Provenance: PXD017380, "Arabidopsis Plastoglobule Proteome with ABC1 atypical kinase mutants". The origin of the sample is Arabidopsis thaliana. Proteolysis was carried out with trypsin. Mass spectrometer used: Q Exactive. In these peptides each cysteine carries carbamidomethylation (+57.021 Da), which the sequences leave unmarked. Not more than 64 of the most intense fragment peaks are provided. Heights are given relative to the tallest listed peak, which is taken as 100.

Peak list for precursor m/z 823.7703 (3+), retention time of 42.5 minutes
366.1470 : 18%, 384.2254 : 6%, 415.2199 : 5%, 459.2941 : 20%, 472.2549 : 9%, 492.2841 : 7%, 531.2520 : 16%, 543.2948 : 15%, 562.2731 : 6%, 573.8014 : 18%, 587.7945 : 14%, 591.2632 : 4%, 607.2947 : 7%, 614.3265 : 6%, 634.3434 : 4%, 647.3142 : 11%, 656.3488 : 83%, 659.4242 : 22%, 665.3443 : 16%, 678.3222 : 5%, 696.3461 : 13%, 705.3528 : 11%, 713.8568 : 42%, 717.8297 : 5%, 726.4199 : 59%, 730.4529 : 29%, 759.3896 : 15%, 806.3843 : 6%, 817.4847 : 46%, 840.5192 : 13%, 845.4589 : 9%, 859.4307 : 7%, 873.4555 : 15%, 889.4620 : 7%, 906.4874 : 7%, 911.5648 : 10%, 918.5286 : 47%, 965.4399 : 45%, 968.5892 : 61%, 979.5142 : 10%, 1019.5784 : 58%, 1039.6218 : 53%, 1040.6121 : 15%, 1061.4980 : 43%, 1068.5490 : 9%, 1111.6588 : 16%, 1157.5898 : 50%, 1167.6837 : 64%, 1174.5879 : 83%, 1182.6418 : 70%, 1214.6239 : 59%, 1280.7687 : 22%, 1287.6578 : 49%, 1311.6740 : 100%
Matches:
#1 SDLVNGKW(+31.99)ELIYTTSASILQAK (0.35)
Observed mass: 2468.289 Da
Marked peaks: 1174.5879 (b10+), 1182.6418 (y11+), 1019.5784 (y10+), 1287.6578 (b11+), 918.5286 (y9+), 817.4847 (y8+), 1061.4980 (b9+), 730.4529 (y7+), 459.2941 (y4+), 531.2520 (b9++), 587.7945 (b10++), 384.2254 (LVNG internal), 415.2199 (b4+)